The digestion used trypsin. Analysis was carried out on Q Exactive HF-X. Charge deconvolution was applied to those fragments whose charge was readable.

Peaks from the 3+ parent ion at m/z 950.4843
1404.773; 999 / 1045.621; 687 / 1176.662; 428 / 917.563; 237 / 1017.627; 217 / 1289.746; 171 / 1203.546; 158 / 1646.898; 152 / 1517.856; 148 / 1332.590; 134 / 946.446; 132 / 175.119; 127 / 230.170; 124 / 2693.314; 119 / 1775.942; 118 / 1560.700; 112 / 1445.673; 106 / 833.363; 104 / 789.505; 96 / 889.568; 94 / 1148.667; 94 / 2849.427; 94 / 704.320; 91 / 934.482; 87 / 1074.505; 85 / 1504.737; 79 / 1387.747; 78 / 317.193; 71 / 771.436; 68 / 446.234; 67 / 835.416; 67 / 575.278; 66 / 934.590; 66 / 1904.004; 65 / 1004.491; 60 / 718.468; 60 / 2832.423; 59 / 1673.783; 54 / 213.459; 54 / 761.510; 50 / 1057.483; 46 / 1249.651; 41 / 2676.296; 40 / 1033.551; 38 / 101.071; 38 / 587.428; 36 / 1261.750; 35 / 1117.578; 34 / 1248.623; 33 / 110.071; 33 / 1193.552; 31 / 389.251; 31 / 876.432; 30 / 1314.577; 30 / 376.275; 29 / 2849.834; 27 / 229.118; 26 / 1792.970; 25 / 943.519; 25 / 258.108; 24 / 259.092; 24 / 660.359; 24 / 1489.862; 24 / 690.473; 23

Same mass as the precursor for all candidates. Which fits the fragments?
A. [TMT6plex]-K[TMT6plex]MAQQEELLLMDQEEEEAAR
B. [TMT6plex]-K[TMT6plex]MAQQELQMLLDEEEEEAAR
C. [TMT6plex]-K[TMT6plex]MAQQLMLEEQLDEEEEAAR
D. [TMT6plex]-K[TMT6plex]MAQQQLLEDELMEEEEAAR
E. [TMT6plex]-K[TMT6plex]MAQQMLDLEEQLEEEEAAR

Answer: E

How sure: very high, 99%
What each peak is: Q immonium = 101.071; y1 = 175.119; internal LD = 229.118; whole tag = 230.170; internal EQ = 258.108; internal EE = 259.092; y3 = 317.193; y4 = 446.234; y5 = 575.278; b1 = 587.428; a2 = 690.473; y6 = 704.320; b2 = 718.468; a3 = 761.510; b3 = 789.505; y7 = 833.363; a4 = 889.568; b4 = 917.563; y8 = 946.446; a5 = 1017.627; b5 = 1045.621; y9-NH3 = 1057.483; y9 = 1074.505; a6 = 1148.667; b6 = 1176.662; y10 = 1203.546; a7 = 1261.750; b7 = 1289.746; y11-H2O = 1314.577; y11 = 1332.590; b8-NH3 = 1387.747; b8 = 1404.773; y12 = 1445.673; a9 = 1489.862; b9 = 1517.856; y13 = 1560.700; b10 = 1646.898; y14 = 1673.783; b11 = 1775.942; b12 = 1904.004; parent = 2849.427